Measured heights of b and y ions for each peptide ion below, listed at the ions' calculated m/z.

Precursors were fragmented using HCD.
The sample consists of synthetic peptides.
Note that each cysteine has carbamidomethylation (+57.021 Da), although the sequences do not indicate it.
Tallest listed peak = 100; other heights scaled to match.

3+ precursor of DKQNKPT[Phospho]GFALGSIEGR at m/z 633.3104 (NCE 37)
Mz 175.1190 Int 7 y1; Mz 181.0951 Int 4 y3^2; Mz 232.1404 Int 20 y2; Mz 244.1292 Int 10 b2
Mz 361.1830 Int 8 y3; Mz 372.1878 Int 7 b3; Mz 474.2671 Int 9 y4; Mz 561.2991 Int 18 y5
Mz 614.3256 Int 5 b5; Mz 618.3206 Int 100 y6; Mz 711.3784 Int 2 b6; Mz 731.4046 Int 47 y7
Mz 802.4418 Int 35 y8; Mz 949.5101 Int 6 y9; Mz 1006.5316 Int 13 y10

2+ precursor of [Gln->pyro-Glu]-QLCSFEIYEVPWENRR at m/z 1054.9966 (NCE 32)
Mz 175.1190 Int 49 y1; Mz 385.1540 Int 50 b3; Mz 445.2630 Int 36 y3; Mz 472.1860 Int 44 b4
Mz 619.2545 Int 54 b5; Mz 624.8096 Int 12 y9^2; Mz 681.3517 Int 68 y10^2; Mz 745.8730 Int 14 y11^2
Mz 748.2971 Int 100 b6; Mz 819.4072 Int 15 y12^2; Mz 857.4377 Int 53 y6; Mz 861.3811 Int 38 b7
Mz 956.5061 Int 21 y7; Mz 1024.4445 Int 19 b8; Mz 1085.5487 Int 12 y8; Mz 1248.6119 Int 14 y9

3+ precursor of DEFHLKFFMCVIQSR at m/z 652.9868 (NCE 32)
Mz 175.1190 Int 36 y1; Mz 245.0768 Int 27 b2; Mz 262.1510 Int 6 y2; Mz 390.2096 Int 41 y3
Mz 503.2936 Int 100 y4; Mz 529.2042 Int 27 b4; Mz 602.3621 Int 70 y5; Mz 642.2882 Int 22 b5
Mz 658.3361 Int 31 y10^2; Mz 714.8782 Int 19 y11^2; Mz 762.3927 Int 98 y6; Mz 783.4076 Int 22 y12^2
Mz 893.4332 Int 47 y7; Mz 917.4516 Int 9 b7; Mz 1040.5016 Int 11 y8; Mz 1064.5200 Int 8 b8
Mz 1187.5699 Int 12 y9; Mz 1195.5604 Int 7 b9

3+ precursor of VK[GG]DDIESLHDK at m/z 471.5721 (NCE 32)
Mz 147.1128 Int 18 y1; Mz 256.6450 Int 7 y4^2; Mz 262.1397 Int 21 y2; Mz 286.6374 Int 5 b4^2
Mz 300.1610 Int 15 y5^2; Mz 342.2136 Int 15 b2; Mz 399.1987 Int 61 y3; Mz 421.2243 Int 6 y7^2
Mz 457.2405 Int 7 b3; Mz 512.2827 Int 29 y4; Mz 536.2513 Int 17 y9^2; Mz 572.2675 Int 61 b4
Mz 599.3148 Int 100 y5; Mz 685.3515 Int 33 b5; Mz 728.3574 Int 79 y6; Mz 841.4414 Int 8 y7
Mz 956.4683 Int 9 y8; Mz 1071.4952 Int 14 y9

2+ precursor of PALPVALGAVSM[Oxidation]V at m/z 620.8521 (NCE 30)
Mz 118.0863 Int 4 y1; Mz 169.0972 Int 67 b2; Mz 265.1216 Int 63 y2; Mz 282.1812 Int 65 b3
Mz 352.1537 Int 100 y3; Mz 379.2340 Int 9 b4; Mz 451.2221 Int 17 y4; Mz 478.3024 Int 26 b5
Mz 522.2592 Int 5 y5; Mz 549.3395 Int 57 b6; Mz 579.2807 Int 26 y6; Mz 662.4236 Int 42 b7
Mz 692.3647 Int 9 y7; Mz 719.4450 Int 20 b8; Mz 763.4019 Int 7 y8; Mz 790.4822 Int 45 b9
Mz 889.5505 Int 16 b10; Mz 959.5230 Int 13 y10; Mz 976.5826 Int 6 b11; Mz 1123.6180 Int 1 b12

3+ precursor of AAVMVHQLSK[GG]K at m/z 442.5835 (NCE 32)
Mz 143.0815 Int 38 b2; Mz 147.1128 Int 14 y1; Mz 242.1499 Int 9 b3; Mz 373.1904 Int 1 b4
Mz 389.2507 Int 13 y2; Mz 427.7458 Int 100 y6^2; Mz 476.2827 Int 31 y3; Mz 477.2800 Int 39 y7^2
Mz 542.8002 Int 53 y8^2; Mz 589.3668 Int 39 y4; Mz 592.3344 Int 48 y9^2; Mz 609.3177 Int 6 b6
Mz 627.8530 Int 19 y10^2; Mz 717.4254 Int 43 y5; Mz 854.4843 Int 51 y6; Mz 953.5527 Int 18 y7
Mz 1084.5931 Int 5 y8

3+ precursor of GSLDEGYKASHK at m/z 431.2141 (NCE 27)
Mz 145.0608 Int 20 b2; Mz 147.1128 Int 11 y1; Mz 284.1717 Int 2 y2; Mz 371.2037 Int 2 y3
Mz 395.7140 Int 10 y7^2; Mz 442.2408 Int 8 y4; Mz 460.2352 Int 26 y8^2; Mz 517.7487 Int 100 y9^2
Mz 570.3358 Int 5 y5; Mz 573.2647 Int 3 b11^2; Mz 574.2908 Int 94 y10^2; Mz 617.8068 Int 8 y11^2
Mz 733.3992 Int 2 y6; Mz 790.4206 Int 7 y7; Mz 919.4632 Int 3 y8

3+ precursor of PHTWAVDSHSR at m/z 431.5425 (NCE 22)
Mz 175.1190 Int 5 y1; Mz 200.1086 Int 8 y3^2; Mz 235.1190 Int 100 b2; Mz 243.6246 Int 81 y4^2
Mz 262.1510 Int 11 y2; Mz 297.1452 Int 5 b5^2; Mz 301.1381 Int 28 y5^2; Mz 336.1666 Int 10 b3
Mz 350.6723 Int 9 y6^2; Mz 386.1908 Int 9 y7^2; Mz 404.1928 Int 8 b7^2; Mz 479.2305 Int 30 y8^2
Mz 486.2419 Int 34 y4; Mz 529.7543 Int 94 y9^2; Mz 593.2831 Int 57 b5; Mz 598.2838 Int 60 y10^2
Mz 601.2689 Int 98 y5; Mz 700.3373 Int 26 y6; Mz 771.3744 Int 58 y7; Mz 807.3784 Int 21 b7

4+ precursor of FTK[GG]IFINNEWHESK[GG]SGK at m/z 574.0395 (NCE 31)
Mz 147.1128 Int 10 y1; Mz 204.1343 Int 5 y2; Mz 249.1234 Int 9 b2; Mz 291.1663 Int 12 y3
Mz 302.6763 Int 2 b4^2; Mz 443.7225 Int 10 y7^2; Mz 491.2613 Int 9 b3; Mz 533.3042 Int 3 y4
Mz 536.7621 Int 15 y8^2; Mz 546.7955 Int 2 b8^2; Mz 601.2834 Int 12 y9^2; Mz 604.3453 Int 20 b4
Mz 620.3362 Int 16 y5; Mz 658.3049 Int 37 y10^2; Mz 682.3448 Int 10 y15^3; Mz 715.3264 Int 100 y11^2
Mz 716.0274 Int 5 y16^3; Mz 749.3788 Int 19 y6; Mz 751.4138 Int 32 b5; Mz 771.8684 Int 34 y12^2
Mz 837.4072 Int 8 b12^2; Mz 845.4026 Int 24 y13^2; Mz 864.4978 Int 3 b6; Mz 886.4377 Int 21 y7
Mz 901.9446 Int 8 y14^2; Mz 1072.5171 Int 10 y8; Mz 1073.5375 Int 4 y16^2

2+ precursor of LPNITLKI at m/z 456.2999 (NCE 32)
Mz 132.1019 Int 39 y1; Mz 211.1441 Int 27 b2; Mz 260.1969 Int 39 y2; Mz 325.1870 Int 61 b3
Mz 399.7578 Int 100 y7^2; Mz 474.3286 Int 23 y4; Mz 539.3188 Int 24 b5; Mz 587.4127 Int 16 y5
Mz 701.4556 Int 36 y6; Mz 798.5084 Int 48 y7